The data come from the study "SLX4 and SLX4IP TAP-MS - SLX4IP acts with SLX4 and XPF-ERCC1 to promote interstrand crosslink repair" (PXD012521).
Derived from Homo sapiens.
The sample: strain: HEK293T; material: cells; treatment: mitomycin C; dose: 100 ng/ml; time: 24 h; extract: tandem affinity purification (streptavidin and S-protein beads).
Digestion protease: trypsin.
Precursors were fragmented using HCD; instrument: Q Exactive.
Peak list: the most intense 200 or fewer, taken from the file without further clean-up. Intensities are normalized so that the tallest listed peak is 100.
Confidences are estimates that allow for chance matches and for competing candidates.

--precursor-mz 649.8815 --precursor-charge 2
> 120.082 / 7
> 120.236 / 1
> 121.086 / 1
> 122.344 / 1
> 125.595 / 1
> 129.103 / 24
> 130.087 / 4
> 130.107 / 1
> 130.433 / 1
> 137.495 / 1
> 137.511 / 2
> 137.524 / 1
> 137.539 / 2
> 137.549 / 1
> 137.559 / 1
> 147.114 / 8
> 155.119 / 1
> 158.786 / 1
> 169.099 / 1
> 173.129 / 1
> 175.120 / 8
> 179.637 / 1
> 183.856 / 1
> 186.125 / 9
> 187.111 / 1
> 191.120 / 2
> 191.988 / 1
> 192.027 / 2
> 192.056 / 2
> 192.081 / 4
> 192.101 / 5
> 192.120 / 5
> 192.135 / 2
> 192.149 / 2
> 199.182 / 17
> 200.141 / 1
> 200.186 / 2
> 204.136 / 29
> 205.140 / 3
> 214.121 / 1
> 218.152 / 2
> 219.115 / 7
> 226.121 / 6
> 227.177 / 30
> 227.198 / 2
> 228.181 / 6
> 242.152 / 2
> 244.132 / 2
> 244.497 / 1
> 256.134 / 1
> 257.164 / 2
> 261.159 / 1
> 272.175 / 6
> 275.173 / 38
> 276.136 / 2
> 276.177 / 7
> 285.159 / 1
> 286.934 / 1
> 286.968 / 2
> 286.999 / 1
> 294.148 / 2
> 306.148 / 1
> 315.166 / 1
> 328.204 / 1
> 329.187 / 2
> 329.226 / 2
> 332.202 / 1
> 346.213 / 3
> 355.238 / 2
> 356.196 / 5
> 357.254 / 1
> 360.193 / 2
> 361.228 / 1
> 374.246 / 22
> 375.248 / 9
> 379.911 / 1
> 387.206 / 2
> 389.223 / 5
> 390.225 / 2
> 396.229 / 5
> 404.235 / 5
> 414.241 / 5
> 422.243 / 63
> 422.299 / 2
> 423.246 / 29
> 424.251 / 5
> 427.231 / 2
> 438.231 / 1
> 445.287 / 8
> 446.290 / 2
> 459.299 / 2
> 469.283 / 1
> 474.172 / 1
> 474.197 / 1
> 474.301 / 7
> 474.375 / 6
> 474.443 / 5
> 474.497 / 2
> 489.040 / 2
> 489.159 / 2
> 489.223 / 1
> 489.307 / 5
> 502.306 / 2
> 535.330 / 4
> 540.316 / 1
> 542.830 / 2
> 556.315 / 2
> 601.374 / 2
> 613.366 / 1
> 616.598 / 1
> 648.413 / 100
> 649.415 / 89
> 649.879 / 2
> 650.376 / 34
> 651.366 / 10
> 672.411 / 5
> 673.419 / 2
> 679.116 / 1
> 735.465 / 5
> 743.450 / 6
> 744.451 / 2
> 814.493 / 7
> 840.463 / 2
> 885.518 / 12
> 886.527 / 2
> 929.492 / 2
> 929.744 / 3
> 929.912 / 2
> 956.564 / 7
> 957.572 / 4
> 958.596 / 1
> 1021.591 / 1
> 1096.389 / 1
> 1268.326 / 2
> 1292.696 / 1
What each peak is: 129.103 = y1-H2O; 130.087 = y1-NH3; 130.107 = y1-H2O isotope; 147.114 = y1; 187.111 = a2; 200.141 = y2-H2O; 218.152 = y2; 328.204 = y3-H2O; 329.187 = y3-NH3; 346.213 = y3; 396.229 = b4-H2O; 414.241 = b4; 459.299 = y4; 542.830 = y12++; 556.315 = b6; 601.374 = y6; 649.879 = prec++; 672.411 = y7; 673.419 = y7 isotope; 743.450 = y8; 744.451 = y8 isotope; 814.493 = y9; 840.463 = b10; 885.518 = y10; 886.527 = y10 isotope; 956.564 = y11; 957.572 = y11 isotope
Suggested sequence: VDKAAAAAAALQAK (very strong, 99%)
Modified residues: none
Molecular formula: C56H99N17O18
Backbone bonds with an ion: 11 of 13
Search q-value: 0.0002
Taxon: Homo sapiens
Measured neutral mass: 1297.748 Da